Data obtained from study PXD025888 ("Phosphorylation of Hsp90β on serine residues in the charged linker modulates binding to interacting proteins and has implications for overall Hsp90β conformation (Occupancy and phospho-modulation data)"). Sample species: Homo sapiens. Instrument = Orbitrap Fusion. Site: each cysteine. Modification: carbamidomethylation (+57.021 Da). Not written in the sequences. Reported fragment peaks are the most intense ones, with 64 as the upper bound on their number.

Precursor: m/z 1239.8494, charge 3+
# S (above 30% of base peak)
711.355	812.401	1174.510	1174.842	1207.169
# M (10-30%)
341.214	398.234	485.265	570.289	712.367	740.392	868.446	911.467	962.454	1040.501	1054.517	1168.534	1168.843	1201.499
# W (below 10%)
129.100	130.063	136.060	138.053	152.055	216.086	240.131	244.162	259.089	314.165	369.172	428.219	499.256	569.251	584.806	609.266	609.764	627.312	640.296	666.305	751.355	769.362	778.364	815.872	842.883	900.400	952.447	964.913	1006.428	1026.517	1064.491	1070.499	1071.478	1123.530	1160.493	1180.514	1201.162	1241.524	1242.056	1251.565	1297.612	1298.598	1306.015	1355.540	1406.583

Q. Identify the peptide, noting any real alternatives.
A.
1. AREAAAGIQWS[+79.9663]EEET[+79.9663]EDEEEEKEVTPESGPPK, probability 99%

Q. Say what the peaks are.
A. 129.100 = y1-H2O, 244.162 = y2, 259.089 = internal EE, 314.165 = b7 2+, 341.214 = y3, 398.234 = y4, 428.219 = b4, 485.265 = y5, 499.256 = b5, 570.289 = b6, 584.806 = y11 2+, 627.312 = b7, 711.355 = y7, 712.367 = y7 isotope, 740.392 = b8, 769.362 = y14-H2O 2+, 778.364 = y14 2+, 812.401 = y8, 842.883 = y15 2+, 868.446 = b9, 900.400 = y16 2+, 911.467 = y9, 964.913 = y17 2+, 1006.428 = y18-H3PO4 2+, 1026.517 = a10, 1040.501 = y10, 1054.517 = b10, 1123.530 = b11-H3PO4, 1207.169 = precursor-H3PO4 3+

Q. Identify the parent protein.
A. 28S rRNA (cytosine(4447)-C(5))-methyltransferase (NOP2, P46087), residues 171 to 202.

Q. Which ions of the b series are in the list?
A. b4, b5, b6, b7, b8, b9 and b10.